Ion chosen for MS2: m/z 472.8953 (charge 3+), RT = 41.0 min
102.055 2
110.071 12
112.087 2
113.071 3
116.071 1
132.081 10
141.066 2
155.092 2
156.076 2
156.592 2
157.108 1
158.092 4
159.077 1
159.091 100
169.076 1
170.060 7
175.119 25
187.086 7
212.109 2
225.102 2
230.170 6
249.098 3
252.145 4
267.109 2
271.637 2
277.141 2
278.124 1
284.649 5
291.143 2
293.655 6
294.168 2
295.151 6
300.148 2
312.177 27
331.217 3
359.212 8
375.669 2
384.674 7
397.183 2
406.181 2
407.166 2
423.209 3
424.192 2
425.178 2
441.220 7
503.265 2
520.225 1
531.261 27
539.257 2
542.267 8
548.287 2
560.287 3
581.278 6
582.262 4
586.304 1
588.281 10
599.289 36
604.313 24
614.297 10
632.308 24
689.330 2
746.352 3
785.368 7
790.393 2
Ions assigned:
| m/z | ion |
|---|---|
| 175.119 | y1 |
| 312.177 | y2 |
| 156.592 | y2++ |
| 441.220 | y3 |
| 542.267 | y4 |
| 271.637 | y4++ |
| 599.289 | y5 |
| 300.148 | y5++ |
| 785.368 | y6 |
| 359.212 | b1 |
| 531.261 | b3 |
| 632.308 | b4 |
| 157.108 | y1-H2O |
| 158.092 | y1-NH3 |
| 294.168 | y2-H2O |
| 295.151 | y2-NH3 |
| 423.209 | y3-H2O |
| 424.192 | y3-NH3 |
| 212.109 | y3-H2O++ |
| 581.278 | y5-H2O |
| 582.262 | y5-NH3 |
| 291.143 | y5-H2O++ |
| 384.674 | y6-NH3++ |
| 614.297 | b4-H2O |
| 331.217 | a1 |
| 503.265 | a3 |
| 604.313 | a4 |
| 141.066 | int GT-H2O |
| 159.077 | int GT |
| 249.098 | int EH-H2O |
| 267.109 | int EH |
| 425.178 | int GTEH |
| 102.055 | imm. E |
| 110.071 | imm. H |
| 112.087 | imm. R-NH3 |
| 159.091 | imm. W |
| 230.170 | intact tag |
Best candidate: (tmt)-EDGTWGTEHR (0.99)
PTMs: a TMT 6/10/11-plex tag on the N-terminus; Chemical formula: C57[13C]4H90N17[15N]O21; Calculated mass: 1415.6632 Da; Intensity explained: 82%; Bonds covered: 8 of 9; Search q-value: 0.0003; Protein: Galectin-1 (Lgals1, P16045); Precursor neutral mass: 1415.664 Da; Residues the ladder does not order: D2-G3

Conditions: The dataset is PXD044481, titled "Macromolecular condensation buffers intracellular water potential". Source organism: Mus musculus. Sample details: material: primary lung fibroblasts; tmt channels: control, hypoosmotic, hyperosmotic, low temperature, high temperature (duplicates) mixed in one run. The peptides come from proteins digested with trypsin. Run on Q Exactive, fragmented with HCD.